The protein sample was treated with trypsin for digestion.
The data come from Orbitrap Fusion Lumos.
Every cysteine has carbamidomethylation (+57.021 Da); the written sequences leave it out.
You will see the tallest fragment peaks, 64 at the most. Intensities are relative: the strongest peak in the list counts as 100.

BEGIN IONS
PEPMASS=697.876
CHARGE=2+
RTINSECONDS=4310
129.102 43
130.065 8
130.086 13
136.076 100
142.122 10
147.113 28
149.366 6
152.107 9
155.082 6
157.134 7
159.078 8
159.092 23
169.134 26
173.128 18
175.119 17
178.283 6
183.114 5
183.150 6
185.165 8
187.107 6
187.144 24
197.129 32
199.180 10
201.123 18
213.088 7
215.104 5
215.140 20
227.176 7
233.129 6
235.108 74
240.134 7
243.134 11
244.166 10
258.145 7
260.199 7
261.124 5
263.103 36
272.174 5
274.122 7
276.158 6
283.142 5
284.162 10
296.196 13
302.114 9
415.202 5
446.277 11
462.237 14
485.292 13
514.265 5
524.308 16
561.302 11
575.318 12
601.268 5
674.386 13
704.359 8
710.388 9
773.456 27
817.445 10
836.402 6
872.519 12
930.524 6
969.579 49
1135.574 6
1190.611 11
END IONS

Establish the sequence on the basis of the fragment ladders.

A neutral mass of 1393.737 Da follows from the precursor at m/z 697.876 with charge 2+.

The y ions, taken from the C-terminus, build up from water plus a proton (19.018):
y1 147.113: +128.095 = K
y2 260.199: +113.086 = L/I
y3 446.277: +186.078 = W
y4 561.302: +115.025 = D
y5 674.386: +113.084 = L/I
y6 773.456: +99.070 = V
y7 872.519: +99.063 = V
y8 969.579: +97.060 = P
Last y -> MH+ (whole peptide): 425.17 = a gap that this step does not resolve

The steps fix <425.17>PVVLDWLK, where a mass stands for residues that they leave open. L stands for leucine or isoleucine, which have the same mass.

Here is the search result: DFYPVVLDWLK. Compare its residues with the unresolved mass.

425.17: DFY, 425.159 by calculation
Total: 1393.728 Da calculated, 1393.737 Da from the precursor.

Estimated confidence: near certain, 99%
Fragment assignments:
mz,ion
147.11,y(1)
260.20,y(2)
446.28,y(3)
561.30,y(4)
674.39,y(5)
773.46,y(6)
872.52,y(7)
969.58,y(8)
485.29,y(8)(2+)
263.10,b(2)
129.10,y(1)-H2O
130.09,y(1)-NH3
235.11,a(2)
169.13,internal PV-CO
197.13,internal PV
233.13,internal YP-CO
261.12,internal YP
296.20,internal PVV
302.11,internal DW
514.27,internal VLDW
524.31,internal PVVLD
710.39,internal PVVLDW
136.08,Y immonium
159.09,W immonium